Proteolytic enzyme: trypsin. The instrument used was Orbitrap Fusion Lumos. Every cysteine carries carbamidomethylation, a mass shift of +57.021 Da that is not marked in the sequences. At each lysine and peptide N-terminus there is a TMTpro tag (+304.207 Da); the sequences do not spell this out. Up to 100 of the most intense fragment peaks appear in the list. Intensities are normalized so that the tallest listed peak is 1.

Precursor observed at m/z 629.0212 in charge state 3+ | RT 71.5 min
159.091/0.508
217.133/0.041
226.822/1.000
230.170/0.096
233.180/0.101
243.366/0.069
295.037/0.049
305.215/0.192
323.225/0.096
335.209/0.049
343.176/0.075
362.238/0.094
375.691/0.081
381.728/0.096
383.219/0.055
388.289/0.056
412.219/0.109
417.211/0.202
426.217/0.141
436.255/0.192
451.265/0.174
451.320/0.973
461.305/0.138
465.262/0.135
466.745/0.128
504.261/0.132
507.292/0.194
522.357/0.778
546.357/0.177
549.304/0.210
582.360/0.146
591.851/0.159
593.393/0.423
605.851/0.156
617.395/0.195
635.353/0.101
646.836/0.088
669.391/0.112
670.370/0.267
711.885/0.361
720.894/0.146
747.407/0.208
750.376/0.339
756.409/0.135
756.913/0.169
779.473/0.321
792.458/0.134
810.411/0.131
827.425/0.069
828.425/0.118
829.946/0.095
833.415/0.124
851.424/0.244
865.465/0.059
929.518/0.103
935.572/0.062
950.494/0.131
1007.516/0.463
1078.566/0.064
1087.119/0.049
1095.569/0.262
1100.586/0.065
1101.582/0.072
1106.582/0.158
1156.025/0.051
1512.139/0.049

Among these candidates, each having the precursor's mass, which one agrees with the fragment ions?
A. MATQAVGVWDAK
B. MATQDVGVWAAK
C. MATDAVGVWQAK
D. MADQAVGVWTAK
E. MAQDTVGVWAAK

Answer: E
Matched b and y fragment ions: 4 for A, 11 for B, 6 for C, 5 for D and 13 for E.

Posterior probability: 99%
Peak identities:
451.320 → y1
522.357 → y2
159.091 → immonium W
1007.516 → b7
593.393 → y3
750.376 → b4
779.473 → y4
851.424 → b5
507.292 → b2
305.215 → cleaved tag
436.255 → b1
1106.582 → b8
950.494 → b6
833.415 → b5-H2O
635.353 → b3
381.728 → y4-NH3++
343.176 → int GVW
935.572 → y6